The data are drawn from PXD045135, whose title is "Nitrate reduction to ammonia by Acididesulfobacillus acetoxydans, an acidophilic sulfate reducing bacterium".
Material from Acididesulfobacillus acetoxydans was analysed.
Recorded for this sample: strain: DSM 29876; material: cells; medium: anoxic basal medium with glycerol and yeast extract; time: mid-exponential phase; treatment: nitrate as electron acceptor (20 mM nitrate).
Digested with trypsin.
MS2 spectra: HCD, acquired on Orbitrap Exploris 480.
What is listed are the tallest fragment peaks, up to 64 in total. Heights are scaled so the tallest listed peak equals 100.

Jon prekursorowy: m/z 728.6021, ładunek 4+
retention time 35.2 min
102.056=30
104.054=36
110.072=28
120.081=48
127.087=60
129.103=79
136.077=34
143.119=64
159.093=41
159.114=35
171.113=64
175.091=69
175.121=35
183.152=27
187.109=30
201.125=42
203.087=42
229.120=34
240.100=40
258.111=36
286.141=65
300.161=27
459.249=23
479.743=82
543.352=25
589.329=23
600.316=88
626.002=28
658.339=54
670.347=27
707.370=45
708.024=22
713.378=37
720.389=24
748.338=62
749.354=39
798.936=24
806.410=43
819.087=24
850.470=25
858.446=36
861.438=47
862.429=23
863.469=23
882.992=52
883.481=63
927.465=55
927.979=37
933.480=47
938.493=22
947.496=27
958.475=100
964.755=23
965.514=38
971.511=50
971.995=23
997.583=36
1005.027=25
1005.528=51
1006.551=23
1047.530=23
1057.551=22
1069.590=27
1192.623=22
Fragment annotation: 600.316: y5 | 175.091: a2 | 882.992: y15^2+ | 1005.528: y17^2+ isotope | 203.087: b2 | 159.093: imm W | 104.054: imm M | 175.121: y1 | 136.077: imm Y | 102.056: imm E | 110.072: imm H | 947.496: y16^2+ | 670.347: y17^3+ | 850.470: y7 | 1005.027: y17^2+ | 798.936: y13^2+ | 1006.551: y9 | 938.493: y16-18^2+ | 1192.623: y10
Peptide candidates:
* AMEQEWQDEPAYKIWGVLHPQEAR (confidence 90%)
PTMs: none | Monoisotopic mass: 2910.3759 Da | Mass error: +1.2 ppm | Intensity explained: 27% | Cleavages seen: 10 of 23 | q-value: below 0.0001 | From protein: Hydantoinase/oxoprolinase (DEACI_2604, A0A8S0VXI1) | Position in protein: 393-416 | Measured neutral mass: 2910.379 Da